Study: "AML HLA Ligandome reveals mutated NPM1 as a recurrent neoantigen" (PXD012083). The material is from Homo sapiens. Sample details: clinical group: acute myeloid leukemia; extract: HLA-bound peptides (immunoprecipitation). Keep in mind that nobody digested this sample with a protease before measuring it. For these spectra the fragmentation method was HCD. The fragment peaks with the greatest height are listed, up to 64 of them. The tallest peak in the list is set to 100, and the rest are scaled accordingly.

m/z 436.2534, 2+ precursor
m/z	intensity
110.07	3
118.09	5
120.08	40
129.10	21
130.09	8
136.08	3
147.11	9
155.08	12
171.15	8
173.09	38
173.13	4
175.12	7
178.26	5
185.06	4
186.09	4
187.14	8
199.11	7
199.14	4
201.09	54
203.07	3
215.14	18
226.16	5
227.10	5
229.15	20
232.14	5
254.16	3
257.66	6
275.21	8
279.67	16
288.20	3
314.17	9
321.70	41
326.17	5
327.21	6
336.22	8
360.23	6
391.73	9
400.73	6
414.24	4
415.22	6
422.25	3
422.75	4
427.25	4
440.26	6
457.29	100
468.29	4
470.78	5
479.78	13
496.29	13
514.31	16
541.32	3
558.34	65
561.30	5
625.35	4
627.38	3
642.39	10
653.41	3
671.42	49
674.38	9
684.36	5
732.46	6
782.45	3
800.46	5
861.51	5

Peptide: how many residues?
It contains 8 residues.

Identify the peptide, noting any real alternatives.
#1 AEITPKGR: secure

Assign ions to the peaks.
173.09 [a2], 175.12 [y1], 187.14 [int. IT-CO], 199.11 [int. TP], 201.09 [b2], 215.14 [int. IT], 226.16 [int. PK], 229.15 [y4²⁺], 232.14 [y2], 279.67 [y5²⁺], 314.17 [b3], 327.21 [y6-H2O²⁺], 336.22 [y6²⁺], 360.23 [y3], 391.73 [y7-H2O²⁺], 400.73 [y7²⁺], 415.22 [b4], 427.25 [p-H2O²⁺], 440.26 [y4-NH3], 457.29 [y4], 558.34 [y5], 653.41 [y6-H2O], 671.42 [y6], 782.45 [y7-H2O], 800.46 [y7]